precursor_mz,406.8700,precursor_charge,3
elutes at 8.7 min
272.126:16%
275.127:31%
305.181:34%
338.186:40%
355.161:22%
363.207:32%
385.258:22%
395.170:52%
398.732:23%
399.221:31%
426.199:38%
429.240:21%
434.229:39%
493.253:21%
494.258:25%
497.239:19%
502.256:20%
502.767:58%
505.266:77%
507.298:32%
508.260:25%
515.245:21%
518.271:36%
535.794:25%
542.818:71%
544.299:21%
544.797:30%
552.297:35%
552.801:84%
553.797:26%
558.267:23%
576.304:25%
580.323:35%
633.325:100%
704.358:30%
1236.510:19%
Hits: {"EATAAAAGAAEASK": 0.90}
Calculated mass: 1217.5888 Da
Intensity explained: 33%
Bond coverage: 6 of 13
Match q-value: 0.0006
Peak identities: 305.18 [y3], 434.23 [y4], 505.27 [y5], 576.30 [y6], 633.33 [y7], 704.36 [y8], 515.25 [b6], 355.16 [b4-H2O], 426.20 [b5-H2O], 497.24 [b6-H2O], 272.13 [internal AAE]

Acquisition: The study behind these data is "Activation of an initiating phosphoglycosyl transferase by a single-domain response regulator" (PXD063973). The specimen is from Myxococcus xanthus DK 1622. Experimental condition: strain: DK1622 background; material: cells. Digestion of the proteins employed trypsin. The spectra come from Orbitrap Exploris 480, and fragmentation was by HCD.